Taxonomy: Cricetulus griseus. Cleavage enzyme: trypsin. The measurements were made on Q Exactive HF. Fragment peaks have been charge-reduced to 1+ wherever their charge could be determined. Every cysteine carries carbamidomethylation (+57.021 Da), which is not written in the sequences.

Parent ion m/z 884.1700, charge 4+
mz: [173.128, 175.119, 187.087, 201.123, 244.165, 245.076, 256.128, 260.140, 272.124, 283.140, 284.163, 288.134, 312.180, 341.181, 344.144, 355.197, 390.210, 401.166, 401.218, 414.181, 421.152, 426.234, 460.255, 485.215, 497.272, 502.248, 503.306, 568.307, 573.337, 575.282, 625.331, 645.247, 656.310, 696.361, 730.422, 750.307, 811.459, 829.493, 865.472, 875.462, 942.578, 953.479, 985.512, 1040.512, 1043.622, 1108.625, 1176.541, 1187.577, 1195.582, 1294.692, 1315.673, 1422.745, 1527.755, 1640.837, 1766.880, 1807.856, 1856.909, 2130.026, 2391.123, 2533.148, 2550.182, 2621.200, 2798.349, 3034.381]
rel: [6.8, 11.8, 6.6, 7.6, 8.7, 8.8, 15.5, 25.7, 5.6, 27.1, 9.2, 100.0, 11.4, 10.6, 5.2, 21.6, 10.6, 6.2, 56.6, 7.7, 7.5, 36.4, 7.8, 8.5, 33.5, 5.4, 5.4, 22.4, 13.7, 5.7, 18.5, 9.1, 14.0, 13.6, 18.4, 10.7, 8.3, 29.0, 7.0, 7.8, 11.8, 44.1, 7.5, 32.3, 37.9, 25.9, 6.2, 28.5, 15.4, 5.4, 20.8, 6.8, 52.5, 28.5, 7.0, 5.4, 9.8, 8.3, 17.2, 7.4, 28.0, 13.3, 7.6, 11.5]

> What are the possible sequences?
  TWLVPGQMACPYCLTDLPDKFSPTVSQEHR, 99%

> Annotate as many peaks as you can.
173.128 int TV-CO; 175.119 y1; 201.123 int TV; 260.140 a2; 283.140 int PGQ; 288.134 b2; 312.180 y2; 341.181 int PDK; 401.218 b3; 414.181 int PGQM; 421.152 int CPY; 460.255 int KFSP; 485.215 int PGQMA; 575.282 int PDKFS; 645.247 int PGQMAC; 656.310 y5; 750.307 int PYCLTD; 953.479 y8; 1040.512 y9; 1187.577 y10; 1195.582 y20(2+); 1315.673 y11; 1527.755 y13; 1640.837 y14; 1856.909 y16; 2130.026 y18; 2533.148 y21-NH3; 2550.182 y21; 2621.200 y22; 3034.381 y26